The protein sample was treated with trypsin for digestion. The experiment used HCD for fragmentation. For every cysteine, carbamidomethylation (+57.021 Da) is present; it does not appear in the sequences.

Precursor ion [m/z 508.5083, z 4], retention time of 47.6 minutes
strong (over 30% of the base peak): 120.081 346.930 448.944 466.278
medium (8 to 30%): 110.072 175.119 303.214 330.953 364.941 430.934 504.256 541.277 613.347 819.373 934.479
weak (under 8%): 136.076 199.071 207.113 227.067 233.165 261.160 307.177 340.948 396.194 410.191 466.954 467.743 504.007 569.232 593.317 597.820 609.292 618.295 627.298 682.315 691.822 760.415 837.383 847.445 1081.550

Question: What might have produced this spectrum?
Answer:
1. EDADRIHIFSSFFYKR (confidence 0.99)

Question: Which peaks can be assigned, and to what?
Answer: 110.072 imm H; 120.081 imm F; 136.076 imm Y; 175.119 y1; 227.067 b2-H2O; 233.165 int IF-CO; 261.160 int IF; 303.214 y2; 307.177 y4++; 410.191 b7-H2O++; 466.278 y3; 467.743 y7++; 504.007 precursor-H2O++++; 504.256 precursor-NH3++++; 541.277 y8++; 569.232 b5-H2O; 597.820 y9++; 613.347 y4; 627.298 b11-H2O++; 682.315 b6-H2O; 760.415 y5; 819.373 b7-H2O; 837.383 b7; 847.445 y6; 934.479 y7; 1081.550 y8

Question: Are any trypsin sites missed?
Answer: 2 missed, following R5 and K15.

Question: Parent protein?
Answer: Sentrin-specific protease 6 (SENP6, Q9GZR1), residues 702 to 717.

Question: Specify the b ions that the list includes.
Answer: b7.